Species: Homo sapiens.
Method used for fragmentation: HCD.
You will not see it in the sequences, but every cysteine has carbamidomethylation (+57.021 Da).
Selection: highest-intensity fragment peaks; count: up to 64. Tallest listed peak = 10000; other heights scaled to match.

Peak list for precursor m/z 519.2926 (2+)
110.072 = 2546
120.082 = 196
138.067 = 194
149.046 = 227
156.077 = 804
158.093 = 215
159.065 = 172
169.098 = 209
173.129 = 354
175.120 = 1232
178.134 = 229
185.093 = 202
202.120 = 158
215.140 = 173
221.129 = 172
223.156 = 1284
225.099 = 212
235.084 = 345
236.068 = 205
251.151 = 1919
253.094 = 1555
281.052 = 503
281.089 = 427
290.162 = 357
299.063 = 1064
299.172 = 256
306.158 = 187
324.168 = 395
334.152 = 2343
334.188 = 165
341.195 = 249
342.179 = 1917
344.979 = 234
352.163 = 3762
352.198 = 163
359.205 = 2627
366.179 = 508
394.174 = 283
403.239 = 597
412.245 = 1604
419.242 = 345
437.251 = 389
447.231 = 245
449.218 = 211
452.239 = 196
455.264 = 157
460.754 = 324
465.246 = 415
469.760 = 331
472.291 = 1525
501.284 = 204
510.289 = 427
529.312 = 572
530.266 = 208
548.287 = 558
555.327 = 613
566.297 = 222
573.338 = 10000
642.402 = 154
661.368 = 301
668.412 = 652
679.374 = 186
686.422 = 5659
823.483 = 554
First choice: VDHLTIPSR
P(correct): 99%
Mods: none | Calculated monoisotopic mass: 1036.5665 Da | Matched intensity: 84% | Bonds covered: 7 of 8 | Observed mass: 1036.571 Da
Fragment assignments: 110.07 immonium H, 158.09 y1-NH3, 175.12 y1, 185.09 int. PS, 215.14 int. LT, 223.16 int. HL-CO, 225.10 int. DH-CO, 251.15 int. HL, 253.09 int. DH, 324.17 a3, 334.15 b3-H2O, 334.19 int. HLT-H2O, 341.20 y3-H2O, 342.18 y3-NH3, 352.16 b3, 352.20 int. HLT, 359.21 y3, 366.18 int. DHL, 403.24 y7-H2O++, 412.25 y7++, 437.25 a4, 455.26 y4-NH3, 460.75 y8-H2O++, 465.25 b4, 469.76 y8++, 472.29 y4, 510.29 prec-H2O++, 548.29 b5-H2O, 555.33 y5-H2O, 566.30 b5, 573.34 y5, 661.37 b6-H2O, 668.41 y6-H2O, 679.37 b6, 686.42 y6, 823.48 y7